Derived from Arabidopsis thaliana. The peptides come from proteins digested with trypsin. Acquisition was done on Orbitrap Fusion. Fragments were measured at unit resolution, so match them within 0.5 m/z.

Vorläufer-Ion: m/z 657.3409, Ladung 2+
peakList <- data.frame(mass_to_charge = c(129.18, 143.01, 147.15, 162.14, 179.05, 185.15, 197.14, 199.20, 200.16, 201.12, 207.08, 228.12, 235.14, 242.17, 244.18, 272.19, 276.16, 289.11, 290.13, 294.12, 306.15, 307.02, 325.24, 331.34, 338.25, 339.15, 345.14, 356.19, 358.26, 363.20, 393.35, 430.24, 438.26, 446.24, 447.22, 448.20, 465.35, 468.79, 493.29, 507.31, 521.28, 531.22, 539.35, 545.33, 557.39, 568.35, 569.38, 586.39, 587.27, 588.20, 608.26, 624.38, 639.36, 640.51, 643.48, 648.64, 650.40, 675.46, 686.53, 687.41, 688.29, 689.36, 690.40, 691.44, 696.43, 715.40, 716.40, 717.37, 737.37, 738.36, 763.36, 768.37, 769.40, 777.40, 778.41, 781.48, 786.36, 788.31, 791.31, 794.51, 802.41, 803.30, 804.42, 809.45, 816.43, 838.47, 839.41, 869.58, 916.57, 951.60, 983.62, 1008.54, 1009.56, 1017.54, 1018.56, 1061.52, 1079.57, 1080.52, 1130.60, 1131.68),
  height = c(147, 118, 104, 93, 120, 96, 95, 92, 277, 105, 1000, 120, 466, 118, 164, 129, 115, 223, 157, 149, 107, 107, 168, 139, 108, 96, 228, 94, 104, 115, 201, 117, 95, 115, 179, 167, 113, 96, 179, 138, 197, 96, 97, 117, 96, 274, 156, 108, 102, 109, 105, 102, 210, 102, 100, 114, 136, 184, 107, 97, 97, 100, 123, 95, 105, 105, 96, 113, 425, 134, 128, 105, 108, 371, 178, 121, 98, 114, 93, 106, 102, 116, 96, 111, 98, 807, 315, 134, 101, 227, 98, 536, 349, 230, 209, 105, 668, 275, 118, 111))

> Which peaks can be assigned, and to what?
y1 +K at 147.15; y2 +F at 294.12; y3 +V at 393.35; y4 +Q at 521.28; y5 +E at 650.40; y6 +S at 737.37; y7 +T at 838.47; y8 +L at 951.60; y9 +G at 1008.54; y10 +A at 1079.57; b2 +SF at 235.14; b3 +A at 306.15; b4 +G at 363.20; y2-H2O at 276.16; b4-H2O at 345.14; a2 at 207.08; p-H2O^2 at 648.64; y6+i at 738.36; y7+i at 839.41; y9+i at 1009.56; y10+i at 1080.52

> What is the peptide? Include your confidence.
SFAGLTSEQVFK, probability 99%

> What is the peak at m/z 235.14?
The peak at m/z 235.14 is the ion b2, which here means the first 2 residues (SF), charge 1+.

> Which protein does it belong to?
Transcription termination factor MTERF8, chloroplastic (MTERF8, Q9FK23), residues 295 to 306.